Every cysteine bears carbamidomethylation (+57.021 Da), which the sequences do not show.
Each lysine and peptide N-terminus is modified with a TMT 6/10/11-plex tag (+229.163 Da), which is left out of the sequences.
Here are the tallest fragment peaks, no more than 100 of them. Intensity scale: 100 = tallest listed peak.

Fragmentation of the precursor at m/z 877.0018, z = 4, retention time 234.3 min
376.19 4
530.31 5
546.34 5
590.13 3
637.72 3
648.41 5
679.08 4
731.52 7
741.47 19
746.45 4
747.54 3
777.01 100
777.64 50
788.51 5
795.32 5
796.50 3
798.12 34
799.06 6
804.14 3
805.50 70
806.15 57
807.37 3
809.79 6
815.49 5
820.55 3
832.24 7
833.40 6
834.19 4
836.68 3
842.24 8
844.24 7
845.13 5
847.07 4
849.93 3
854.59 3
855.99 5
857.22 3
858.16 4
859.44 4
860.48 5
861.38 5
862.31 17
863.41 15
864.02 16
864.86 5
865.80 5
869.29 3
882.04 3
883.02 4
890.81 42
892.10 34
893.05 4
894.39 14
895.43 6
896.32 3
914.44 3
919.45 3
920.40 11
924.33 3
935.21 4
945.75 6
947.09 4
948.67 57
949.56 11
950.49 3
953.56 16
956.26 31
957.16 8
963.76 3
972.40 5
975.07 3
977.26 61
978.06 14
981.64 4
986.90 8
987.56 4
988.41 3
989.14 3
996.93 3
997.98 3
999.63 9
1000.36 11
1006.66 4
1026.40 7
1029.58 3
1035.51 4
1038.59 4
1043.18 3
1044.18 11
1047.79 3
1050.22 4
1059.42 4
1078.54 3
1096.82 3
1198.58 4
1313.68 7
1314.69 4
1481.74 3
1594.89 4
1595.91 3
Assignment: VVGYFVSGCDPAIMGIGPVPAITGALKK
Certainty: 99%
Runners-up: -
Modifications: only the fixed ones
Calculated mass: 3503.9857 Da
Mass error: -2.2 ppm
Protein match: 3-ketoacyl-CoA thiolase, mitochondrial (Acaa2, P13437)
Location: 279-306
Neutral mass: 3503.978 Da
Residues the ladder does not order: V1-Y4, P11-A12, P18-K27
Labelled peaks: 376.19: y1; 648.41: b4; 741.47: b12++; 777.01: y11++; 795.32: b5; 798.12: b13++; 805.50: y12++; 862.31: y13++; 890.81: y14++; 892.10: b15++; 894.39: b6; 895.43: b6 iso1; 948.67: b16++; 953.56: a7 or y24+++; 956.26: y15++; 977.26: b17++; 981.64: b7; 1038.59: b8; 1096.82: y18++; 1198.58: b9; 1313.68: b10; 1314.69: b10 iso1; 1481.74: b12; 1594.89: b13; 1595.91: b13 iso1

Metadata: The analysed material came from Rattus norvegicus. Recorded for this sample: strain: Han Wistar (RjHan:WI); time: 12 weeks on diet; diet: CDAA and CSAA animals mixed in one TMT plex. Proteins were subjected to digestion with trypsin. The instrument in this experiment was Orbitrap Fusion Lumos; ions were fragmented by CID. Low-resolution MS/MS; allow 0.5 m/z on fragment masses.